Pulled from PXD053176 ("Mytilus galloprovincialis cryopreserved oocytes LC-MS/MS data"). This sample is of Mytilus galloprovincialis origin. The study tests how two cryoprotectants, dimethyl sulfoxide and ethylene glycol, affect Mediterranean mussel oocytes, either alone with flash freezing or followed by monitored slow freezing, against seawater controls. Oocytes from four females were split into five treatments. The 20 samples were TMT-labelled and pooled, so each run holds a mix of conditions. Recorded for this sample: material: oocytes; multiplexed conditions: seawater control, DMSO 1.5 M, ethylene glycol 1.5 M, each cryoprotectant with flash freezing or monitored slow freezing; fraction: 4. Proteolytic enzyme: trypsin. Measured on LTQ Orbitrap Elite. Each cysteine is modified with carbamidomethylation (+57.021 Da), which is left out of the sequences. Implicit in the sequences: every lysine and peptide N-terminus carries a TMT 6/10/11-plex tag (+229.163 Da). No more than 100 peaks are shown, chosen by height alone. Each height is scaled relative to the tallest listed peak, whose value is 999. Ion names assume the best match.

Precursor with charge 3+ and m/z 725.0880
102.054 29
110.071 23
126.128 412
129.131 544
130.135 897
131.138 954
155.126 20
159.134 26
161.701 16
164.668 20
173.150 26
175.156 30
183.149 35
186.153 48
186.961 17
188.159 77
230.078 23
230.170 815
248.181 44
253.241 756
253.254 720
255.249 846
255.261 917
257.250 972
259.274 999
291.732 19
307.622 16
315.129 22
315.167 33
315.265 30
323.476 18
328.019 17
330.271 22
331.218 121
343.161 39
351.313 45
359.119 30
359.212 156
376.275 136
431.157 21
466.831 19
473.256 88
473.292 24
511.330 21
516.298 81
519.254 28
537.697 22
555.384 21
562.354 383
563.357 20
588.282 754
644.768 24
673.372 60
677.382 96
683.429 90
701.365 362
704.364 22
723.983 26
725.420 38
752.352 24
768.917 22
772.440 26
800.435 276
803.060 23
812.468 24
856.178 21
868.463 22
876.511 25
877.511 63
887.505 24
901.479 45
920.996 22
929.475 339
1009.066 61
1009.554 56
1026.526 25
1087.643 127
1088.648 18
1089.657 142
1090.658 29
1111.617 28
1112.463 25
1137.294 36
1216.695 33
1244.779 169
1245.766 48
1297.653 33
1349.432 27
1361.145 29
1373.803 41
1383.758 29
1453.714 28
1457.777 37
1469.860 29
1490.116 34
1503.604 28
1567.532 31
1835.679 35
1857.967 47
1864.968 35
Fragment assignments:
- imm E, 102.054
- reporter ion, 126.128
- reporter ion, 129.131
- reporter ion, 130.135
- reporter ion, 131.138
- whole tag, 230.170
- a1, 331.218
- internal NDL, 343.161
- b1, 359.212
- y1, 376.275
- b2, 473.256
- y2, 562.354
- y2 13C, 563.357
- b3, 588.282
- a4, 673.372
- y3, 677.382
- internal PIKD, 683.429
- b4, 701.365
- a5, 772.440
- b5, 800.435
- a6, 901.479
- b6, 929.475
- b7, 1026.526
- y6, 1244.779
Candidates, best first: {"ENDLVEPIKDWK": 0.99}
Modified residues: only the fixed ones | Elemental formula: C91[13C]12H164N19[15N]3O28 | Calculated mass: 2172.2399 Da | Error: +1.0 ppm | Matched intensity: 48% | Cleavages seen: 10 of 11 | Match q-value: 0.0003 | Taxon: Mytilus galloprovincialis | Precursor neutral mass: 2172.242 Da | Order not fixed by the main ion series: I8-K9